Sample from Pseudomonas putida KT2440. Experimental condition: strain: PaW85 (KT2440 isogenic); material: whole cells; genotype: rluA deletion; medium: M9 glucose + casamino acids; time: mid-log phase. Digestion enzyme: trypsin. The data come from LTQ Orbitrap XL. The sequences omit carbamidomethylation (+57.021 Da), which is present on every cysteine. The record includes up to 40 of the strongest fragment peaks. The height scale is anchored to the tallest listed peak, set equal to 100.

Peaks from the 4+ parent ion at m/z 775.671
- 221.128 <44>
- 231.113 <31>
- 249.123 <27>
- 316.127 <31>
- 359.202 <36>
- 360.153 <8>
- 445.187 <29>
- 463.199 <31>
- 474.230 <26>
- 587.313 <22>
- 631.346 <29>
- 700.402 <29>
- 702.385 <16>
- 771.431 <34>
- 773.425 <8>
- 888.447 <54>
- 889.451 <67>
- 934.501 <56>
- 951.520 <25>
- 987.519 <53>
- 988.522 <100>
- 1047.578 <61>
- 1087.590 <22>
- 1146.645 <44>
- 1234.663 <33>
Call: FTEFWVEKPKPADKHLVIYALLDSPR (probable)
PTMs: none
Share of listed intensity explained: 52%
Backbone bonds with an ion: 9 of 25
Protein: Glucans biosynthesis protein G (opgG, Q88D03)
Protein positions: 183-208
Taxon: Pseudomonas putida
Neutral mass: 3098.655 Da
Order taken from the database: F1-T2, E3-L16, S24-R26
Fragment ions: a(2) 221.128; b(2)-H2O 231.113; b(2) 249.123; y(3) 359.202; b(3)-H2O 360.153; int(EFW-H2O) 445.187; int(EFW) 463.199; y(4) 474.230; y(5) 587.313; y(6) 700.402; y(7) 771.431; y(8) 934.501; y(9) 1047.578; y(10) 1146.645